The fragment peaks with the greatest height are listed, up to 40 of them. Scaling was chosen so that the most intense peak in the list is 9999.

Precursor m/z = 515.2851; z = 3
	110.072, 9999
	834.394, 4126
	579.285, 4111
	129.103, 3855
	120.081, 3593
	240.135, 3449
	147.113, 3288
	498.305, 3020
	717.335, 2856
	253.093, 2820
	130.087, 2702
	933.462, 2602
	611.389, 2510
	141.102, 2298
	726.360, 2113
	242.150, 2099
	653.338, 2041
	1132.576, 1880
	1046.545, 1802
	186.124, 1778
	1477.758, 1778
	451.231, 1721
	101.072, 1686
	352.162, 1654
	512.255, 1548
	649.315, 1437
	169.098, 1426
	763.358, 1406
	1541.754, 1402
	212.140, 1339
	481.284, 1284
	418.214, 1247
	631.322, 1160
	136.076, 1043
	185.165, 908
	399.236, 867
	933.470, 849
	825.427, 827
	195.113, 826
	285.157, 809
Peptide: AK(cam)AAVIVANHYAMK (0.60) / (cam)-AKAAVIVANHYAMK (0.10)
Positional isomers that this scan does not fully resolve.
Precursor neutral mass: 1542.833 Da
Labelled peaks (first sequence):
  110.072 imm H
  834.394 y7
  129.103 y1-18
  240.135 b2-17
  147.113 y1
  498.305 b5
  130.087 y1-17
  933.462 y8
  611.389 b6
  242.150 internal AAV
  1046.545 y9
  512.255 y4
  649.315 y5
  763.358 y6
  136.076 imm Y
  399.236 b4
  285.157 internal VAN

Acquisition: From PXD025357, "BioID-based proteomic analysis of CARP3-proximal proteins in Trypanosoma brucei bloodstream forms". Material from Trypanosoma brucei was analysed. Conditions of this sample: material: cells; time: bloodstream form. Protease used: trypsin. Tandem mass spectra were obtained on Q Exactive. Fragment peaks have been charge-reduced to 1+ wherever their charge could be determined.